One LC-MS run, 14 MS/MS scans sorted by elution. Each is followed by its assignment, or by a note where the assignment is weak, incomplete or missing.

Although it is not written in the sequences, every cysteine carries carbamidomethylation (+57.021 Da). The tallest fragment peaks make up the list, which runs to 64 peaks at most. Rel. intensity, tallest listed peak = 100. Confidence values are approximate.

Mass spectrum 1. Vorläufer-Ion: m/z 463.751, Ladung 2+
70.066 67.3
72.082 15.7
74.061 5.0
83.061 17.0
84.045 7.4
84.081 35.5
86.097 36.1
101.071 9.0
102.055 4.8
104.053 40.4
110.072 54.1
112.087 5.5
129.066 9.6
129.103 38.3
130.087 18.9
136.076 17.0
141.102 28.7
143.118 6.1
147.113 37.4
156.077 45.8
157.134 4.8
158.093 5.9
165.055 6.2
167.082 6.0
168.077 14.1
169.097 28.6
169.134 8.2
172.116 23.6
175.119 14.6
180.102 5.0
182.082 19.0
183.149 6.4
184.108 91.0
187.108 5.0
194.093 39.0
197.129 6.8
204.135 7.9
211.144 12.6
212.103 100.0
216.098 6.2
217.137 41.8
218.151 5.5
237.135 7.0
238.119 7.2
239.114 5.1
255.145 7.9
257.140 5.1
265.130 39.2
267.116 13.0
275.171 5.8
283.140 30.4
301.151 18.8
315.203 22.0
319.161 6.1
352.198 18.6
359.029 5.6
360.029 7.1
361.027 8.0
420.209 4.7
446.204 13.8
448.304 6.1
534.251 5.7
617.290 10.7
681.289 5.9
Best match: PVASEQPAK
Estimated probability: 30%
Close rivals: anything else (70%)
Explained peaks:
ion	m/z
y1	147.113
y2	218.151
y3	315.203
b2	197.129
y1-H2O	129.103
y1-NH3	130.087
a2	169.134
Imm-P	70.066
Imm-V	72.082
Imm-E-H2O	84.045
Imm-K-NH3	84.081
Imm-Q	101.071
Imm-E	102.055

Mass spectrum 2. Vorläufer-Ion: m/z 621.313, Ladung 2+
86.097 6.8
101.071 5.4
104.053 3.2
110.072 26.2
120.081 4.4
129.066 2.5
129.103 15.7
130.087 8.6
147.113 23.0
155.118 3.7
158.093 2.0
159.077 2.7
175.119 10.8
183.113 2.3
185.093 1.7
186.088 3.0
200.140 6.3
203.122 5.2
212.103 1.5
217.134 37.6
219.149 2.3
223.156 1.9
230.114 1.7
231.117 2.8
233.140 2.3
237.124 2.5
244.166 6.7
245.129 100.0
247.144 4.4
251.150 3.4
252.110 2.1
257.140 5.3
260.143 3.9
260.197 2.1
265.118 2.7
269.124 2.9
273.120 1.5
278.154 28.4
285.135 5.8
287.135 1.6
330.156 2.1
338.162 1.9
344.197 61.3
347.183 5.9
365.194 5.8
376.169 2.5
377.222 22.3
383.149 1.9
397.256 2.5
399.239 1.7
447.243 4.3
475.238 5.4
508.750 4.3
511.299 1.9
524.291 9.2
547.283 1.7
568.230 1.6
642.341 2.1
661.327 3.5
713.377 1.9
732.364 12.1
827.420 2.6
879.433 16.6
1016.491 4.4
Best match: GATGQNAMNHIK
Estimated probability: 90%
Modified residues: none; Calculated monoisotopic mass: 1240.5983 Da; Order not shown by the fragments: G1-A2
Explained peaks:
ion	m/z
y1	147.113
y2	260.197
y3	397.256
y4	511.299
y5	642.341
y6	713.377
y7	827.420
b2	129.066
b3	230.114
b4	287.135
y1-H2O	129.103
y1-NH3	130.087
b3-H2O	212.103
b4-H2O	269.124
a2	101.071
Imm-L/I	86.097
Imm-M	104.053
Imm-H	110.072

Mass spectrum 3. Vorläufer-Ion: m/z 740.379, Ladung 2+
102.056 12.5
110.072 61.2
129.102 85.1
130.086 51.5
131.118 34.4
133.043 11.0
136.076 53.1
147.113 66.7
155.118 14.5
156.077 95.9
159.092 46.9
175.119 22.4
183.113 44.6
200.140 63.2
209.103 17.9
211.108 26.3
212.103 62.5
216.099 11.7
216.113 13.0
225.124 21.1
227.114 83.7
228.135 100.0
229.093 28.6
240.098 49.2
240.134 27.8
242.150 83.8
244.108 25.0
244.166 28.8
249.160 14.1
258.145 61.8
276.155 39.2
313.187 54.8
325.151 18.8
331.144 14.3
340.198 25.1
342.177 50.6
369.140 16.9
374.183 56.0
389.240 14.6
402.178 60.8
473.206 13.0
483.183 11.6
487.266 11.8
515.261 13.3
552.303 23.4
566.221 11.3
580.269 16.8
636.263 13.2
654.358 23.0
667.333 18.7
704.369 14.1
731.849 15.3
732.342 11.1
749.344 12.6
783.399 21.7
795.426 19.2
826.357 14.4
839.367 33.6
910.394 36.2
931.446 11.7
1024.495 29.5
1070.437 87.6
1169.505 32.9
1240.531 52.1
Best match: LNNLNDKDYIEK selected as M+1
Estimated probability: 99%
Modified residues: none; Calculated monoisotopic mass: 1477.7413 Da; Order not shown by the fragments: L1-N2, N5-D6
Explained peaks:
ion	m/z
y1	147.113
y2	276.155
y3	389.240
y4	552.303
y5	667.333
y6	795.426
y8	1024.495
b2	228.135
b3	342.177
y1-H2O	129.102
y1-NH3	130.086
y2-H2O	258.145
b2-NH3	211.108
b3-NH3	325.151
a2	200.140
Imm-E	102.056
Imm-Y	136.076

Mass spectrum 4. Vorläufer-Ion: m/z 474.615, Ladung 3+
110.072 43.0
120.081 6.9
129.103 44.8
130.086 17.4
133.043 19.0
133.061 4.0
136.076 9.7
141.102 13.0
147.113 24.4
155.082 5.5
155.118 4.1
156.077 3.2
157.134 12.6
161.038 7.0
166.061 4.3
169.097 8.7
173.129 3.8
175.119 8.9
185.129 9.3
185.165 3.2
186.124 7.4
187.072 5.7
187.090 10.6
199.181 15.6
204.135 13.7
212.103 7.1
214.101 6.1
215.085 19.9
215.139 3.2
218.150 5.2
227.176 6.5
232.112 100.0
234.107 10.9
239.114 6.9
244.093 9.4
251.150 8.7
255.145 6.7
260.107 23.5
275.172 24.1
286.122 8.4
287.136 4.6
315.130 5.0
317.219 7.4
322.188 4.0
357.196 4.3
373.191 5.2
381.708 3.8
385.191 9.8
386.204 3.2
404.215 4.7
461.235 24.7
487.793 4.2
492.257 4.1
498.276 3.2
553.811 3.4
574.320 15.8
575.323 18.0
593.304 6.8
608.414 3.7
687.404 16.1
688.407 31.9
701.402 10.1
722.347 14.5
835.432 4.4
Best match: IAIHTGKPGMVIGK
Estimated probability: 85%
Close rivals: anything else (15%)
Modified residues: none; Calculated monoisotopic mass: 1420.8224 Da; Order not shown by the fragments: I1-A2, I3-K7, P8-V11
Explained peaks:
ion	m/z
y1	147.113
y2	204.135
y3	317.219
y7	701.402
b2	185.129
y1-H2O	129.103
y1-NH3	130.086
y2-H2O	186.124
y11-H2O 2+	553.811
a2	157.134
PGM internal	286.122
AIH internal	322.188
PGMV internal	385.191
PGMVI internal	498.276
Imm-H	110.072

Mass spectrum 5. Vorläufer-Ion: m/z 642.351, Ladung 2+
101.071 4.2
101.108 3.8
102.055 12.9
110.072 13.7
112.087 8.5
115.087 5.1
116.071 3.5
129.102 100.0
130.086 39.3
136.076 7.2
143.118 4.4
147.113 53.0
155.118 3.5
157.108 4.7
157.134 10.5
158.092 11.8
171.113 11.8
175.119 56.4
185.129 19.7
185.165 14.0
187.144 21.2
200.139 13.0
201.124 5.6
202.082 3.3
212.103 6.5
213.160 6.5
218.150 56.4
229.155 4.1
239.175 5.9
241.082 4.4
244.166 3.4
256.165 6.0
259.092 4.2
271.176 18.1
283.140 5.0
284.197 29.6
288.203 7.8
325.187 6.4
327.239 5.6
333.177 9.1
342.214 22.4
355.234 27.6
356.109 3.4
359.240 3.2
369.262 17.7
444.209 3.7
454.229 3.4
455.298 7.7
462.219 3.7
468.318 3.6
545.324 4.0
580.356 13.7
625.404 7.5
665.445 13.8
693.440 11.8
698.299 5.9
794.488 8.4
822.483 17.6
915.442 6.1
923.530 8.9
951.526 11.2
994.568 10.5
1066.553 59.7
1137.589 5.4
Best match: IVRPNIEEDAK
Estimated probability: 99%
Modified residues: none; Calculated monoisotopic mass: 1282.6881 Da; Order not shown by the fragments: I1-V2, P4-N5
Explained peaks:
ion	m/z
y1	147.113
y2	218.150
y3	333.177
y4	462.219
y8	915.442
b2	213.160
b3	369.262
b5	580.356
b6	693.440
b7	822.483
b8	951.526
b9	1066.553
b10	1137.589
y1-H2O	129.102
y1-NH3	130.086
y2-H2O	200.139
y2-NH3	201.124
y4-H2O	444.209
a2	185.165
a6	665.445
a7	794.488
a8	923.530
PNI internal	325.187
PNIE internal	454.229
PNIEED internal	698.299
Imm-K	101.108
Imm-E	102.055
Imm-R-NH3	112.087

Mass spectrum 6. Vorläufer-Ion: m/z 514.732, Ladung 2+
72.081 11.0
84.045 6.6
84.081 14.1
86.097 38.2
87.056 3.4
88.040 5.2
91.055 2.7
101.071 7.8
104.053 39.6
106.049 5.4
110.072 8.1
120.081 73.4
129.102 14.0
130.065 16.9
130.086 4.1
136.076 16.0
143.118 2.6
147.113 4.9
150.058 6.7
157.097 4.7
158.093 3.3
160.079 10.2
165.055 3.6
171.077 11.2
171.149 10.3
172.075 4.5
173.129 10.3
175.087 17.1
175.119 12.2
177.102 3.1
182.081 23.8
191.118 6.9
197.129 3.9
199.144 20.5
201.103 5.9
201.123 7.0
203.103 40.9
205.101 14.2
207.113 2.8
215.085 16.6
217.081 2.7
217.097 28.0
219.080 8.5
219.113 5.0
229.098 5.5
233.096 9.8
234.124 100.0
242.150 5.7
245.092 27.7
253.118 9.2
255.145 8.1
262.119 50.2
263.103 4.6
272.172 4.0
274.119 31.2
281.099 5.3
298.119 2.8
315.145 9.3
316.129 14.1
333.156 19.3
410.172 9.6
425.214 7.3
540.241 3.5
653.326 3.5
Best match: DMQLDSYR selected as M+1
Estimated probability: 55%
Close rivals: anything else (45%)
Explained peaks:
ion	m/z
y1	175.119
y3	425.214
y4	540.241
y5	653.326
y1-NH3	158.093
a1	88.040
a2	219.080
Imm-Q-NH3	84.045
Imm-L/I	86.097
Imm-Q	101.071
Imm-M	104.053
Imm-Y	136.076

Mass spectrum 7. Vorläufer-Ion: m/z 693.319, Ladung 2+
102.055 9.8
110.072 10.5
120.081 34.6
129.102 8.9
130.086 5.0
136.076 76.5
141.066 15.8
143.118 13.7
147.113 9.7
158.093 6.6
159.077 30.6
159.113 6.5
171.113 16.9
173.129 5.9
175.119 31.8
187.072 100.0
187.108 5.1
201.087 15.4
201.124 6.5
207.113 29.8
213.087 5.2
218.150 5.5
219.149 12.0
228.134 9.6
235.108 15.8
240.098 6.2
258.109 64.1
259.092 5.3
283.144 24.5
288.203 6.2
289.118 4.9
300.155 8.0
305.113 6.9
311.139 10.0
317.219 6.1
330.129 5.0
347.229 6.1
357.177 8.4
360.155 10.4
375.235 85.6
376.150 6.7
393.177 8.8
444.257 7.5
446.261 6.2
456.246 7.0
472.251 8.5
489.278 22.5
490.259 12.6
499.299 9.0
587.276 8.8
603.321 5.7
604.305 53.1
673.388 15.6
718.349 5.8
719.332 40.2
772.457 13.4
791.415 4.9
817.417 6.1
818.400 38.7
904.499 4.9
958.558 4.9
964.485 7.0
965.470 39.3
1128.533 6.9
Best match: GEAYFVDN(+0.98)NSLR
Estimated probability: 60%
Close rivals: GEAYFVDNN(+0.98)SLR (40%)
Too few site-determining ions to place the modification firmly.
Explained peaks under the best match:
ion	m/z
y1	175.119
y2	288.203
y3	375.235
y4	489.278
y5	604.305
y6	719.332
y7	818.400
y8	965.470
y9	1128.533
b2	187.072
b3	258.109
y1-NH3	158.093
y4-NH3	472.251
y5-NH3	587.276
b3-H2O	240.098
a2	159.077
SL-CO internal	173.129
EA internal	201.087
SL internal	201.124
AY-CO internal	207.113
AY internal	235.108
YF-CO internal	283.144
YF internal	311.139
VDN(+0.98) internal	330.129
Imm-E	102.055
Imm-F	120.081
Imm-Y	136.076

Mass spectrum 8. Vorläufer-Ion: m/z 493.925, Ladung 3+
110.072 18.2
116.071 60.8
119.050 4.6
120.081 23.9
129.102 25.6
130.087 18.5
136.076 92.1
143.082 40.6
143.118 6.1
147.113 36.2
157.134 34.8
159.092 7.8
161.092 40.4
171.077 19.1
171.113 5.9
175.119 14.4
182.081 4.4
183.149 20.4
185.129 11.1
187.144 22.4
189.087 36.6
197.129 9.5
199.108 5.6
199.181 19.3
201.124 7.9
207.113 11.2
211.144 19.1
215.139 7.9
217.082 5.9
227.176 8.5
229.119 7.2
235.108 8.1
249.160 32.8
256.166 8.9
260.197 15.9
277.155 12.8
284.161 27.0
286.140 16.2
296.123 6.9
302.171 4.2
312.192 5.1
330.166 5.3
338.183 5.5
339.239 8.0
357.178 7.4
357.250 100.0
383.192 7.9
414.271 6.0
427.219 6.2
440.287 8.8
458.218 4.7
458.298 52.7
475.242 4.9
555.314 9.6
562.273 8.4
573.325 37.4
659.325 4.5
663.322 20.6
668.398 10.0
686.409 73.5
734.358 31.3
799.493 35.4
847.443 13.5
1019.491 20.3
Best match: IYAIGDIATSHYR
Estimated probability: 99%
Modified residues: none; Calculated monoisotopic mass: 1478.7518 Da; Order not shown by the fragments: I1-Y2, A3-I4, G5-D6
Explained peaks:
ion	m/z
y1	175.119
y2	338.183
y3	475.242
y4	562.273
y5	663.322
y6	734.358
y7	847.443
y9	1019.491
b2	277.155
y3-NH3	458.218
a2	249.160
IGD internal	286.140
AIGD internal	357.178
Imm-H	110.072
Imm-Y	136.076

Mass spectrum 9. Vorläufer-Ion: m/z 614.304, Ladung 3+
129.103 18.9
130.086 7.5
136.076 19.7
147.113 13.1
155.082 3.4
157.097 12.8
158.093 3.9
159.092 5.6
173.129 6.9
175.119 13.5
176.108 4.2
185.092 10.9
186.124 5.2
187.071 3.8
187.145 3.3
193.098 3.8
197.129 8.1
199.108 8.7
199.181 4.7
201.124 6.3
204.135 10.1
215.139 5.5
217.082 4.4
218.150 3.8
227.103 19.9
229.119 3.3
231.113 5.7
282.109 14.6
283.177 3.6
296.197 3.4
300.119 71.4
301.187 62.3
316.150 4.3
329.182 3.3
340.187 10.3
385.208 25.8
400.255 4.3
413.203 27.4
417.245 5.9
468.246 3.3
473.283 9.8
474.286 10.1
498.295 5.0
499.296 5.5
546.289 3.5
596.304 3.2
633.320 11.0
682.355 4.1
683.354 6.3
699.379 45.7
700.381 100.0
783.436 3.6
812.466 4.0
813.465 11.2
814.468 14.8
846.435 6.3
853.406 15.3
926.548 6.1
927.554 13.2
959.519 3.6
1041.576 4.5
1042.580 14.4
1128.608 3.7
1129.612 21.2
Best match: FTEPELATVGYSEAQAK
Estimated probability: 90%
Modified residues: none; Calculated monoisotopic mass: 1839.8891 Da; Order not shown by the fragments: F1-V9, G10-Y11, A14-Q15
Explained peaks:
ion	m/z
y1	147.113
y2	218.150
y4	417.245
y5	546.289
y6	633.320
y8	853.406
y1-H2O	129.103
y1-NH3	130.086
y2-NH3	201.124
y3-NH3	329.182
b2-H2O	231.113
Imm-Y	136.076

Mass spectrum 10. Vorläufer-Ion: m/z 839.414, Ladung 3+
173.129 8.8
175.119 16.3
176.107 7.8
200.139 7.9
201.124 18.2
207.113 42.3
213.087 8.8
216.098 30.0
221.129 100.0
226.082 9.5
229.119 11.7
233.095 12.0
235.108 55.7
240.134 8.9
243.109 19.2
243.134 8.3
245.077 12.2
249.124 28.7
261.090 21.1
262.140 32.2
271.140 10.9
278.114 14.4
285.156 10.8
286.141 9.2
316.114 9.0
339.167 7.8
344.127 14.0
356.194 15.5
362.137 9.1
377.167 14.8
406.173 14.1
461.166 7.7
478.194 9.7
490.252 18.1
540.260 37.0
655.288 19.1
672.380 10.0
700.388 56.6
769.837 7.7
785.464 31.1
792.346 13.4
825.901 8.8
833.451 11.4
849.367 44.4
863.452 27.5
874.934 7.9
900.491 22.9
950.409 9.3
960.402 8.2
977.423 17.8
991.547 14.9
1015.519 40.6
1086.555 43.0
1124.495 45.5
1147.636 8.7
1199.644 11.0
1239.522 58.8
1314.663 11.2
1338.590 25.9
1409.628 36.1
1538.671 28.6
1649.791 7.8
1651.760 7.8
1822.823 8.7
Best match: TFYNQLVEEDEGVKYPILDDK selected as M+1
Estimated probability: 98%
Modified residues: none; Calculated monoisotopic mass: 2514.2166 Da; Order not shown by the fragments: T1-F2, Y3-L6, E8-E11, G12-V13, P16-I17, D20-K21
Explained peaks:
ion	m/z
y2	262.140
y3	377.167
y4	490.252
y6	700.388
y7	863.452
y8	991.547
y10	1147.636
y14	1649.791
y15 2+	874.934
b2	249.124
a2	221.129
EGV internal	286.141
NQL internal	356.194
YNQ internal	406.173

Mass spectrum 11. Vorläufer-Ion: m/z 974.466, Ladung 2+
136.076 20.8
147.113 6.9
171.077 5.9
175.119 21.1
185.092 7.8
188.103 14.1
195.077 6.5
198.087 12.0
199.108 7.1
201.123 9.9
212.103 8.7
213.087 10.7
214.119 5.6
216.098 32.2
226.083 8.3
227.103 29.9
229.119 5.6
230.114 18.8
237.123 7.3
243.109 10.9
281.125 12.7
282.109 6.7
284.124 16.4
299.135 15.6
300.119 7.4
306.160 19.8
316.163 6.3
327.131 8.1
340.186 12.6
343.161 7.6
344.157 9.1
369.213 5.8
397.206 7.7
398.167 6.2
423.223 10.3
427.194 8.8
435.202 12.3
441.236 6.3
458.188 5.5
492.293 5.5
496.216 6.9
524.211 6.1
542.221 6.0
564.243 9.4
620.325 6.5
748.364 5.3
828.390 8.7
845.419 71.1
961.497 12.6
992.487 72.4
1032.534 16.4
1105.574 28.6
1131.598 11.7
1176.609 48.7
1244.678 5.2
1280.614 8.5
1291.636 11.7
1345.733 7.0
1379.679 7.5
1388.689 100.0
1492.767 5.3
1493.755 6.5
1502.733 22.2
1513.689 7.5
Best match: NTTQNPDAIFPAIEEMR selected as M+1
Estimated probability: 99%
Modified residues: none; Calculated monoisotopic mass: 1945.9204 Da; Order not shown by the fragments: N1-T2, T3-Q4, A12-I13
Explained peaks:
ion	m/z
y1	175.119
y2	306.160
y3	435.202
y4	564.243
y6	748.364
y7	845.419
y8	992.487
y9	1105.574
y10	1176.609
y11	1291.636
y12	1388.689
y13	1502.733
b2	216.098
y7-NH3	828.390
b2-H2O	198.087
b3-H2O	299.135
b3-NH3	300.119
b4-H2O	427.194
b5-NH3	542.221
a2	188.103
PD-CO internal	185.092
NP internal	212.103
PD internal	213.087
TQ internal	230.114
QN internal	243.109
PDA internal	284.124
NPD internal	327.131
TQN internal	344.157
PDAI internal	397.206
NPDA internal	398.167

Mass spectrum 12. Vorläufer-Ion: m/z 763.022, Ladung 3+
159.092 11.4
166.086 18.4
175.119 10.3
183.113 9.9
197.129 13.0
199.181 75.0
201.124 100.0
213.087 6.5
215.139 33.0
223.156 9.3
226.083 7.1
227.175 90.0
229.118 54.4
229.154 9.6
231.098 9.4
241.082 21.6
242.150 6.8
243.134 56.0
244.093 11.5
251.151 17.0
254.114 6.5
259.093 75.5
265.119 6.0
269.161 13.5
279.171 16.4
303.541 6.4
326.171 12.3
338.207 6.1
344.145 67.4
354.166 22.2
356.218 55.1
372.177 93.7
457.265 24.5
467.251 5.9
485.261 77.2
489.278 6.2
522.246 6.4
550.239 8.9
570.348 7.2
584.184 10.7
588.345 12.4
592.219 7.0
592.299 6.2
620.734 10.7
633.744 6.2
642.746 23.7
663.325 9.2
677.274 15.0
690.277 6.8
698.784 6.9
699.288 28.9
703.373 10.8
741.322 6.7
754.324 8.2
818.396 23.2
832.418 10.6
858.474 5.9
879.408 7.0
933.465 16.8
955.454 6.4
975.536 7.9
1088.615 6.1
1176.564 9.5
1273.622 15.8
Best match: DLDLLENEFNEHPEWHLH
Estimated probability: 80%
Close rivals: anything else (20%)
Explained peaks:
ion	m/z
y2	269.161
y4	592.299
y6	818.396
y7	955.454
b2	229.118
b3	344.145
y2-H2O	251.151
a2	201.124
LLE-H2O internal	338.207
LLE internal	356.218
HPEW internal	550.239
PEWHL internal	663.325
Imm-W	159.092

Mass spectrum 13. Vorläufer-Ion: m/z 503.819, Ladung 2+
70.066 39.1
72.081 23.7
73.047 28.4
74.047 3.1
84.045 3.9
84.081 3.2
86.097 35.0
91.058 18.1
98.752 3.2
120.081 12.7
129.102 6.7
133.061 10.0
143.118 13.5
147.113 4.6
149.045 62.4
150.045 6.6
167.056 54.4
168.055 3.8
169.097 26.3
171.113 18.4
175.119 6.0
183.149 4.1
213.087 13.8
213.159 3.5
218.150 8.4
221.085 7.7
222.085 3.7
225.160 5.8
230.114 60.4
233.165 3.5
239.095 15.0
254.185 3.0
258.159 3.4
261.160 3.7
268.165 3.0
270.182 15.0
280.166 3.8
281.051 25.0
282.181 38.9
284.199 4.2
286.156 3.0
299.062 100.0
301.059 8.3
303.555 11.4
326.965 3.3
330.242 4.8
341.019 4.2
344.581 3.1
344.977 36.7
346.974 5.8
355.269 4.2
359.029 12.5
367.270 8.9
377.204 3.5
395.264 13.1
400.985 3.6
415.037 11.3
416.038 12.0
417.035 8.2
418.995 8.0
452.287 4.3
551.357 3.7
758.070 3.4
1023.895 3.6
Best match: GLVLPAIIPN
Estimated probability: 95%
Modified residues: none; Calculated monoisotopic mass: 1005.6223 Da; Order not shown by the fragments: G1-L2, L4-A6
Explained peaks:
ion	m/z
y1	133.061
y2	230.114
b2	171.113
b3	270.182
b6	551.357
y2-NH3	213.087
a2	143.118
LPA internal	282.181
LPAI internal	395.264
Imm-P	70.066
Imm-V	72.081
Imm-L/I	86.097

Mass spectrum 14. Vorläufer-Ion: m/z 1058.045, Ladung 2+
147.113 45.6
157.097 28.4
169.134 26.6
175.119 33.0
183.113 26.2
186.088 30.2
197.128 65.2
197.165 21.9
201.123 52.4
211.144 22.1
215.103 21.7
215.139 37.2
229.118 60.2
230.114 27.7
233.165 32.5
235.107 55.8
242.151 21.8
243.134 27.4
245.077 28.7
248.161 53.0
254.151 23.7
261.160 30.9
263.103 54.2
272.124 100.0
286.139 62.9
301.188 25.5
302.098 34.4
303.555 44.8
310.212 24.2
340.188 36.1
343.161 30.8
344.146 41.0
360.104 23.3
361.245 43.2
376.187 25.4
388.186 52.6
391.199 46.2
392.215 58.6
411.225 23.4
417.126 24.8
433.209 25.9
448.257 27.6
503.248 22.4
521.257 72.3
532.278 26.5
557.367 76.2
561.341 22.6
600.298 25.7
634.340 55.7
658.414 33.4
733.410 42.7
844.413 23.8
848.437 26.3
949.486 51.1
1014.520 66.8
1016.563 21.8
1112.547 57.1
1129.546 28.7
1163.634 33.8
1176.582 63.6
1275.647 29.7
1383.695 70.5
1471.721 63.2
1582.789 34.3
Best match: GVDFLAQGTLYTDVIESGTK selected as M+1
Estimated probability: 65%
Close rivals: GVN(+0.98)FLAQGTLYTDVIESGTK selected as M+1 (25%)
Explained peaks under the best match:
ion	m/z
y1	147.113
y2	248.161
y4	392.215
y5	521.257
y6	634.340
y7	733.410
y8	848.437
y9	949.486
y10	1112.547
y13	1383.695
y15	1582.789
b2	157.097
b3	272.124
b5	532.278
y5-H2O	503.248
DFL internal	376.187

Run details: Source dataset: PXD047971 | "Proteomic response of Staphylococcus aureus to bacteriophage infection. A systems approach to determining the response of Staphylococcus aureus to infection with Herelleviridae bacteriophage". The sample comes from Staphylococcus aureus. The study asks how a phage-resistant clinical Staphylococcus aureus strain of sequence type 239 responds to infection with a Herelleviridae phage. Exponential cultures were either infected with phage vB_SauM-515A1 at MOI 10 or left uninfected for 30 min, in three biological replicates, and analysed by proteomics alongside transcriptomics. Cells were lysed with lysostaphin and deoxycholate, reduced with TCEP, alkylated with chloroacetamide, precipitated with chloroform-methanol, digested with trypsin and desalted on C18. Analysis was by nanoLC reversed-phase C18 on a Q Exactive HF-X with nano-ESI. The sample: strain: SA191REV (sequence type 239); material: cells; medium: LB. The digest was prepared with trypsin.